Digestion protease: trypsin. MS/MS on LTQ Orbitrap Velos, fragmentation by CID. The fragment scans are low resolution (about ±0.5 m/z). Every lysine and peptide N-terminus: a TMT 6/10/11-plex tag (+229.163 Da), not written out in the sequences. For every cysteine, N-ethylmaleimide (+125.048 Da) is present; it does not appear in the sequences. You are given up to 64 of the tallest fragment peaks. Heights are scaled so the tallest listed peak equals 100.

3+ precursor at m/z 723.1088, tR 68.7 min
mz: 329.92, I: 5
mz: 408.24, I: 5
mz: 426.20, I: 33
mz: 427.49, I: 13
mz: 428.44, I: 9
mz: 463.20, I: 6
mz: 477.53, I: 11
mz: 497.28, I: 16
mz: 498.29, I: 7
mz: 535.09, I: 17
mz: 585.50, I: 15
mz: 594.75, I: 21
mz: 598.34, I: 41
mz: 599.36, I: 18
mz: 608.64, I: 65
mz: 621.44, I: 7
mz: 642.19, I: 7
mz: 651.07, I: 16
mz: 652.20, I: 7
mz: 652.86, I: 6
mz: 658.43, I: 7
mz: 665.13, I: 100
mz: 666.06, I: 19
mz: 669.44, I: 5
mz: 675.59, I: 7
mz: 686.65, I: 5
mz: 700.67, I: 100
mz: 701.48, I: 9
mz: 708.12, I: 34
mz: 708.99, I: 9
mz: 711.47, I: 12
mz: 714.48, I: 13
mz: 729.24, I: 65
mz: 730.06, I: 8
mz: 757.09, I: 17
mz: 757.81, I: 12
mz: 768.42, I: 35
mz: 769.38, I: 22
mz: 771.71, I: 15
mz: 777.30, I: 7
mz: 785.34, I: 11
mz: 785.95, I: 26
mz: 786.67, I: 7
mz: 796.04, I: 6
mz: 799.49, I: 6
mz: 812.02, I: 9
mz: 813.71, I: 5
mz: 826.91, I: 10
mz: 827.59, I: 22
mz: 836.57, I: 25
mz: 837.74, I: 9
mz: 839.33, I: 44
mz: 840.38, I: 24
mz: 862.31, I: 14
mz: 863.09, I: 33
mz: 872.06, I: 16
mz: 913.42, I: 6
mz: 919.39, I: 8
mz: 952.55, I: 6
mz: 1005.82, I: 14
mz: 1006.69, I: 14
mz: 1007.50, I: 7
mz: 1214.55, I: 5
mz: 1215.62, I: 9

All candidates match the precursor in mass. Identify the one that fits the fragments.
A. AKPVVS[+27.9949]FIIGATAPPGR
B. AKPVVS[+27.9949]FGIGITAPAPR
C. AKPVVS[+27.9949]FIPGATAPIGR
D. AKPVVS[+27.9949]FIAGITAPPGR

Pick D, AKPVVS[+27.9949]FIAGITAPPGR.

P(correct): 0.90
Labelled peaks: b2++ (329.92), y4-H2O+ (408.24), y4+ (426.20), b5++ (477.53), y5+ (497.28), y5+ M+1 (498.29), b6++ (535.09), y6+ (598.34), y6+ M+1 (599.36), b7++ (608.64), b2+ (658.43), b8++ (665.13), b9++ (700.67), y7+ (711.47), b10++ (729.24), y8+ (768.42), y8+ M+1 (769.38), b11++ (785.95), y9+ (839.33), y9+ M+1 (840.38), y10+ (952.55), y12+ (1214.55), b7+ (1215.62)